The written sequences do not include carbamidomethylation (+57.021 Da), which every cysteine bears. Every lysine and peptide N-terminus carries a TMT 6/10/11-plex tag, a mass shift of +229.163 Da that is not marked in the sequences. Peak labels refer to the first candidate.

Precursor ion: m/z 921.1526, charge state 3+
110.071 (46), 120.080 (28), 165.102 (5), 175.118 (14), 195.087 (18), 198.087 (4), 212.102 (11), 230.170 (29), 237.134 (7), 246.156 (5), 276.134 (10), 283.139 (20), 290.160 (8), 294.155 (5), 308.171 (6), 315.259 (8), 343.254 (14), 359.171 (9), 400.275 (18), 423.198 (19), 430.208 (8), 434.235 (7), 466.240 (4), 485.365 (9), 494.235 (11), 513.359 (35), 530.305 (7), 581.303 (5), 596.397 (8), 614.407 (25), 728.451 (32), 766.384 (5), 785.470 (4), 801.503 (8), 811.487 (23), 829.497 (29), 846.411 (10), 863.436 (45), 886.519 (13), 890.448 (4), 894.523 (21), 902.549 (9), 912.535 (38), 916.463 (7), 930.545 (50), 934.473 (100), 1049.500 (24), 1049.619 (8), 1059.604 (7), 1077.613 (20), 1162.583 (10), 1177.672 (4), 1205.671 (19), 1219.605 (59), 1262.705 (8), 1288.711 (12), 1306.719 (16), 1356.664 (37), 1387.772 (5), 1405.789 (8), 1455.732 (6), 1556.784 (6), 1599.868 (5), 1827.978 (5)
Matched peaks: 175.118 [y1+]; 246.156 [y2+]; 434.235 [y4+]; 581.303 [y5+]; 766.384 [y7+]; 863.436 [y8+]; 934.473 [y9+]; 1049.500 [y10+]; 1162.583 [y11+]; 1219.605 [y12+]; 1356.664 [y13+]; 1455.732 [y14+]; 1556.784 [y15+]; 916.463 [y17++]; 343.254 [b1+]; 400.275 [b2+]; 513.359 [b3+]; 614.407 [b4+]; 728.451 [b5+]; 829.497 [b6+]; 930.545 [b7+]; 1077.613 [b8+]; 1205.671 [b9+]; 1306.719 [b10+]; 1405.789 [b11+]; 1599.868 [b13+]; 1827.978 [b15+]; 165.102 [y3-H2O++]; 846.411 [y8-NH3+]; 596.397 [b4-H2O+]; 811.487 [b6-H2O+]; 912.535 [b7-H2O+]; 1059.604 [b8-H2O+]; 1288.711 [b10-H2O+]; 1387.772 [b11-H2O+]; 315.259 [a1+]; 485.365 [a3+]; 801.503 [a6+]; 902.549 [a7+]; 1049.619 [a8+]; 1177.672 [a9+]; 195.087 [internal-HG]; 237.134 [internal-VH]; 276.134 [internal-FQ]; 283.139 [internal-PGQ]; 294.155 [internal-VHG]; 308.171 [internal-HGL]; 423.198 [internal-HGLD]; 430.208 [internal-PGQF]; 466.240 [internal-QTVH]; 110.071 [immonium H]; 120.080 [immonium F]; 230.170 [cleaved tag]
Ranked matches:
#1 LGLTNTTFQTVHGLDAPGQFSTAR | 0.99
Monoisotopic mass: 2760.4398 Da
Explained intensity: 91%
Bond coverage: 21 of 23
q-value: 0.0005
Measured neutral mass: 2760.436 Da
Order taken from the database: G18-Q19, S21-T22

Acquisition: Proteins were proteolysed with trypsin. Mass spectrometer: Orbitrap Fusion Lumos.